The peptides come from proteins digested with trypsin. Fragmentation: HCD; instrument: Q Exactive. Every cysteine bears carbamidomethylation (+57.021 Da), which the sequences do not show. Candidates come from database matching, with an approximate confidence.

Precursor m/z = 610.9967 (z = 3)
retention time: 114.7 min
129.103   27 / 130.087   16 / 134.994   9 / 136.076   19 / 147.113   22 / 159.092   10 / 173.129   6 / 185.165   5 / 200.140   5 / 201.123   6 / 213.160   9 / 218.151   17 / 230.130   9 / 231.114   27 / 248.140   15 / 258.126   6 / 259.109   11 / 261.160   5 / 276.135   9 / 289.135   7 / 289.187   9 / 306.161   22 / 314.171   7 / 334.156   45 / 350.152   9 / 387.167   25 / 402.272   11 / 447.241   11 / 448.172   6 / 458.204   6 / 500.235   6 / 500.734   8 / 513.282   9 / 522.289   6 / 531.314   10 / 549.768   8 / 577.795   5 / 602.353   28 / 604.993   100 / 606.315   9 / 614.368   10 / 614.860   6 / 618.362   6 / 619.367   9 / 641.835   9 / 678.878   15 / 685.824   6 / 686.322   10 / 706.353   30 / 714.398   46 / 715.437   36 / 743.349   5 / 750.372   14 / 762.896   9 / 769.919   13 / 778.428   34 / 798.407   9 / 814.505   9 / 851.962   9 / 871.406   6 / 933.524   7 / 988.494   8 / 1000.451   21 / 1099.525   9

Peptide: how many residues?
Peptide length = 16 residues.

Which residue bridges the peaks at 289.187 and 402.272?
Here the gap is 113.085, a match for leucine or isoleucine (L/I) with its residue mass of 113.084.

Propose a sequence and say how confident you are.
QFQAERQEVLAELAAK
Confidence: firm, 99%
Other possibilities: none

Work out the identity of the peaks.
129.103 y1-18, 130.087 y1-17, 147.113 y1, 185.165 int. VL-28, 200.140 y2-18, 201.123 y2-17, 213.160 int. VL, 218.151 y2, 248.140 a2, 258.126 b2-18, 259.109 b2-17, 276.135 b2, 289.187 y3, 314.171 int. LAE, 387.167 b3-17, 402.272 y4, 458.204 b4-17, 500.235 b8-18^2, 500.734 b8-17^2, 513.282 int. RQEV, 531.314 y5, 549.768 b9-18^2, 602.353 y6, 604.993 prec-18^3, 606.315 b10-18^2, 641.835 b11-18^2, 678.878 y12^2, 706.353 b12-18^2, 714.398 y13^2, 715.437 y7, 743.349 b6-17, 762.896 b13-18^2, 769.919 y14-17^2, 778.428 y14^2, 798.407 b14-18^2, 814.505 y8, 851.962 y15^2, 871.406 b7-17, 1000.451 b8-17, 1099.525 b9-17

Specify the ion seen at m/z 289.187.
The ion y3 accounts for m/z 289.187: the last 3 residues (AAK), charge 1+.

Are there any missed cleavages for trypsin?
missed=1; after R6.

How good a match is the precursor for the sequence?
m/z (calc) = 610.9951; error = +2.6 ppm.